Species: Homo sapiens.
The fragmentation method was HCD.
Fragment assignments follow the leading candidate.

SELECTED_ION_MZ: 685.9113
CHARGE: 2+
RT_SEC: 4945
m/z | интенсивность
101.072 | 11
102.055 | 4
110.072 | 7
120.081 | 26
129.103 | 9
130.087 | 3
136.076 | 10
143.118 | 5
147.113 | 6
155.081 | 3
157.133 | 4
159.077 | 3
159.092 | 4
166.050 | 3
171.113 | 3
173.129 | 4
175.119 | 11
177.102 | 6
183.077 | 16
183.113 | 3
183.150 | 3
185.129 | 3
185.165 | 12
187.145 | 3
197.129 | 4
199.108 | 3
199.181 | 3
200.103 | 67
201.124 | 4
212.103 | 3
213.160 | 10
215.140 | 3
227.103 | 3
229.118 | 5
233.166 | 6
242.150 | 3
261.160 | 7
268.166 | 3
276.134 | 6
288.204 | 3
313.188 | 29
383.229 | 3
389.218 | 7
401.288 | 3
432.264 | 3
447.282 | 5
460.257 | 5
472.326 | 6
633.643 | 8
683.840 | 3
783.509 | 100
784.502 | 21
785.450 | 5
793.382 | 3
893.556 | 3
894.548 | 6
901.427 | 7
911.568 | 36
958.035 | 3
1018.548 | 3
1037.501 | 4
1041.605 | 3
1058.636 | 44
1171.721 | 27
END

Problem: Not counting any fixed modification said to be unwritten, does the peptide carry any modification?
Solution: No modification to report.

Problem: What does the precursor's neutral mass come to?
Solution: The expression (m/z − 1.00728) × 2 evaluates to 1369.808 Da.

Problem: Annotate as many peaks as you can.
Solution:
mz,ion
101.072,Q immonium
120.081,F immonium
157.133,internal IA-CO
171.113,internal PT-CO
175.119,y1+
183.077,b2-NH3+
185.129,internal IA
187.145,internal TI-CO
197.129,internal TI-H2O
199.108,internal PT
200.103,b2+
215.140,internal TI
233.166,internal LF-CO
242.150,internal QL
261.160,internal LF
276.134,internal FQ
288.204,y2+
313.188,b3+
383.229,internal PTIA
389.218,internal QLF
401.288,y3+
432.264,a4+
447.282,y8-H2O++
460.257,b4+
472.326,y4+
783.509,y7+
893.556,y8-H2O+
894.548,y8-NH3+
911.568,y8+
1041.605,y9-NH3+
1058.636,y9+
1171.721,y10+

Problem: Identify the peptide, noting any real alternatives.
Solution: AQLFQPTIALLR
Confidence: almost certain